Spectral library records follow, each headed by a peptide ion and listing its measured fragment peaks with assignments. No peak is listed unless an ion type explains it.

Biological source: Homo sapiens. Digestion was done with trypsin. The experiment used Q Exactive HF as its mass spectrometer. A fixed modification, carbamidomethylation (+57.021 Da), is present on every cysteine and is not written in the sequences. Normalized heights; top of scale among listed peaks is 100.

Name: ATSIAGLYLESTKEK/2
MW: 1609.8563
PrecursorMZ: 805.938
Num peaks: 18
129.103 100 y1-H2O+
130.087 23 y1-NH3+
136.076 65 Y immonium
147.113 38 y1+
155.082 45 b2-H2O+
173.093 25 b2+
242.116 59 b3-H2O+
242.152 16 int(IAG)
345.218 14 a4+
355.199 26 b4-H2O+
373.211 14 b4+
592.329 21 y5+
721.380 19 y6+
834.461 29 y7+
997.527 53 y8+
1110.613 17 y9+
1167.636 72 y10+
1238.667 63 y11+
ID confidence: 99%

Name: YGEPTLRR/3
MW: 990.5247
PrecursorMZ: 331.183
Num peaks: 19
112.087 4 R-NH3 immonium
136.076 100 Y immonium
158.093 4 y1-NH3+
159.077 11 int(GE-CO)
175.120 29 y1+
187.071 4 int(GE)
187.145 3 int(TL-CO)
197.129 9 int(TL-H2O)
199.109 2 int(PT)
215.140 2 int(TL)
313.195 10 y5-NH3++
321.707 37 y5++
377.226 4 y6-H2O++
386.225 3 y6++
414.739 37 y7++
427.279 3 y3-NH3+
528.330 4 y4-NH3+
625.380 7 y5-NH3+
642.408 5 y5+
ID confidence: 99%

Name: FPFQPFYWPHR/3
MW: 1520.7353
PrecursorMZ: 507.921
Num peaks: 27
110.072 11 H immonium
120.081 74 F immonium
136.076 54 Y immonium
158.094 6 y1-NH3+
159.092 97 W immonium
175.120 43 y1+
205.121 8 y3++
217.135 26 a2+
235.120 9 int(PH)
245.130 26 b2+
276.136 7 int(FQ)
289.645 5 y4-NH3++
295.153 6 y2-NH3+
312.180 13 y2+
350.149 4 int(YW)
373.188 24 int(PFQ)
391.219 4 y3-H2O+
392.206 12 y3-NH3+
408.195 8 int(PFY)
409.232 100 y3+
520.258 15 b4+
595.312 23 y4+
617.312 9 b5+
758.381 22 y5+
764.381 8 b6+
905.449 5 y6+
1002.492 19 y7+
ID confidence: 95%

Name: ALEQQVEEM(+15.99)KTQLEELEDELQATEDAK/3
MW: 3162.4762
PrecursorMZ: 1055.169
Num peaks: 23
129.103 35 y1-H2O+
147.113 33 y1+
157.134 77 a2+
185.129 62 b2+
218.151 39 y2+
314.173 22 b3+
333.178 25 y3+
442.233 26 b4+
462.222 25 y4+
563.270 50 y5+
570.291 33 b5+
634.307 77 y6+
669.361 29 b6+
745.338 33 y7-NH3+
762.366 52 y7+
875.449 44 y8+
1004.495 39 y9+
1119.522 79 y10+
1230.557 24 y11-H2O+
1248.566 100 y11+
1361.652 56 y12+
1490.690 38 y13+
1619.746 31 y14+
ID confidence: 99%

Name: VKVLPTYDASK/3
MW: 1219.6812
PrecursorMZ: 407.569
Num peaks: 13
129.103 100 y1-H2O+
130.087 18 y1-NH3+
136.076 66 Y immonium
147.113 32 y1+
228.172 9 b2+
234.146 12 y2+
305.185 9 y3+
341.257 6 int(KVL)
420.211 13 y4+
450.249 11 b8-NH3++
583.273 9 y5+
684.324 6 y6+
763.360 8 y7-H2O+
ID confidence: 99%

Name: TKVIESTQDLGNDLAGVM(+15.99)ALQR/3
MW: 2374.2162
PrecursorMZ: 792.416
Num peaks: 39
143.118 16 int(LG-CO)
157.134 8 int(LA-CO)
171.113 15 int(LG)
172.072 10 int(GN)
175.120 48 y1+
185.130 11 int(LA)
201.124 23 int(DL-CO)
229.120 11 int(DL)
230.078 8 int(ND)
230.151 18 b2+
244.094 10 int(QD)
287.101 16 int(GND)
303.179 15 y2+
329.222 11 b3+
400.187 8 int(DLGN)
416.262 8 y3+
442.305 23 b4+
487.302 27 y4+
570.340 24 y5-CH4SO+
634.337 43 y5+
658.372 8 b6+
701.353 12 b13++
726.433 68 y7-CH4SO+
733.397 14 y6+
759.411 8 b7+
784.392 10 b15-H2O++
790.428 100 y7+
797.466 64 y8-CH4SO+
861.464 92 y8+
887.479 9 b8+
974.554 18 y9+
1002.516 35 b9+
1025.573 12 y10-CH4SO+
1089.580 11 y10+
1115.599 15 b10+
1172.615 11 b11+
1196.641 11 y12-CH4SO+
1260.631 12 y12+
1401.698 23 b13+
ID confidence: 99%